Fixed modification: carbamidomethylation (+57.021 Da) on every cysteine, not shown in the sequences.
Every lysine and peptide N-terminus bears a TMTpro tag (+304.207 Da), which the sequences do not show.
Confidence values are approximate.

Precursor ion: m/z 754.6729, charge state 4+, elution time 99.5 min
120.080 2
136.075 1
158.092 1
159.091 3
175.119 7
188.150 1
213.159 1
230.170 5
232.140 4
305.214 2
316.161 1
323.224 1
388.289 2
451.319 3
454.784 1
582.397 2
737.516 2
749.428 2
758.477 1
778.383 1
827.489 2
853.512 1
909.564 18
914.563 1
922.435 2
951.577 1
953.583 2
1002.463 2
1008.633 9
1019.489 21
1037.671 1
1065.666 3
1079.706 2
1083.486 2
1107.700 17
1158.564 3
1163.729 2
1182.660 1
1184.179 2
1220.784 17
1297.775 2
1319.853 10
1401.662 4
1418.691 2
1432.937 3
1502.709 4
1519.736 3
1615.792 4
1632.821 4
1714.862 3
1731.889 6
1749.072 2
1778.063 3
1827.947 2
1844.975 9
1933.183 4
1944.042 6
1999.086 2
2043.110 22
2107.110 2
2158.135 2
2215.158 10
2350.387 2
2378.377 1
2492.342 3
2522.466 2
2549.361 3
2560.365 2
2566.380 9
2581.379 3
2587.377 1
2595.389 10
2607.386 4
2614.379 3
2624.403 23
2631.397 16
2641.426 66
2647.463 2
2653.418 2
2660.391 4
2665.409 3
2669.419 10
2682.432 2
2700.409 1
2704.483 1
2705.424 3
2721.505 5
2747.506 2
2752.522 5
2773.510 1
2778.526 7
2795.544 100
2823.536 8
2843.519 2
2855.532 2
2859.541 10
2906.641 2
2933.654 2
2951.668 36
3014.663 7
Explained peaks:
- imm F, 120.080
- y1-NH3, 158.092
- imm W, 159.091
- y1, 175.119
- whole tag, 305.214
- b1, 737.516
- y7-CH4SO, 778.383
- b3, 909.564
- y9-CH4SO, 922.435
- b4, 1008.633
- y10-CH4SO, 1019.489
- a5, 1079.706
- y10, 1083.486
- b5, 1107.700
- b6, 1220.784
- b7, 1319.853
- y13-CH4SO, 1418.691
- b8, 1432.937
- y14-CH4SO, 1519.736
- y15-CH4SO, 1632.821
- y16-CH4SO, 1731.889
- y17-CH4SO, 1844.975
- b12, 1933.183
- y18-CH4SO, 1944.042
- y19-CH4SO, 2043.110
- y19, 2107.110
- y20-CH4SO, 2158.135
- y21-CH4SO, 2215.158
- a17, 2350.387
- b17, 2378.377
- b21-H2O, 2823.536
Interpretation: KGDVVIVLTGWRPGSGFTNTM[Oxidation]R
Conf.: strong
Other contenders: none found
PTMs: oxidation on M21
Formula: C122[13C]14H221N33[15N]4O37S
Monoisotopic mass: 3014.6621 Da
Error: +0.1 ppm
Share of listed intensity explained: 32%
Source protein: Pyruvate kinase PKM (Pkm, P52480)
Protein positions: 505-526
Residues whose order the peaks leave open: G2-D3, T9-R12, P13-F17, T18-M21

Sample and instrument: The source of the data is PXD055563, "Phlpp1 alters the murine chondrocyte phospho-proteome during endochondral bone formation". Sample origin: Mus musculus. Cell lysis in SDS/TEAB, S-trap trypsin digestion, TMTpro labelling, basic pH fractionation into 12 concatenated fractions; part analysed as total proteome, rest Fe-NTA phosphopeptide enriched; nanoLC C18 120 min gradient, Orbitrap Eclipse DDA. Recorded for this sample: material: chondrocytes; extract: total protein (unenriched); fraction: 01. Digested with trypsin.